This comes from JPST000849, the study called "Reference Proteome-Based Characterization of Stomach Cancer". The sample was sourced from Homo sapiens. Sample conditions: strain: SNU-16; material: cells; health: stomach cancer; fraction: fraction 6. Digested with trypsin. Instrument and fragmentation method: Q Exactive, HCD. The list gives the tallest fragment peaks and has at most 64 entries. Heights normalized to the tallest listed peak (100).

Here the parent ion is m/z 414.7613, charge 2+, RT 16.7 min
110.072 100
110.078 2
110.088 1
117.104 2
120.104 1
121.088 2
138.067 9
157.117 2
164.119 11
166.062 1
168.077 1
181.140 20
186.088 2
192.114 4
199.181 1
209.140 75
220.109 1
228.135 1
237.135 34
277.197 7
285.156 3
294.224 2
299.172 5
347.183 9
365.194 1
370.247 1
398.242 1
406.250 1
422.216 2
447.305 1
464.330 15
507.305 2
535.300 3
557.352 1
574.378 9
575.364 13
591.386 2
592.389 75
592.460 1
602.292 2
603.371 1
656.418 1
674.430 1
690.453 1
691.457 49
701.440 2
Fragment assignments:
mz,ion
181.14,y1
294.22,y2
464.33,y4
592.39,y5
691.46,y6
237.14,b2
365.19,b3
422.22,b4
535.30,b5
277.20,y2-NH3
447.31,y4-NH3
575.36,y5-NH3
674.43,y6-NH3
347.18,b3-H2O
209.14,a2
507.31,a5
406.25,p-NH3(2+)
186.09,internal-QG
228.14,internal-VQ
285.16,internal-VQG
299.17,internal-QGI
398.24,internal-VQGI
110.07,imm H
Peptide call: HVQGILR[Label:13C(6)]
How sure: 99%
Not ruled out: -
Modified residues: a heavy SILAC label on R7
Formula: C30[13C]6H63N13O9
Theoretical neutral mass: 827.5073 Da
Mass error: +0.9 ppm
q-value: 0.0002
Precursor neutral mass: 827.508 Da
Residues whose order the peaks leave open: none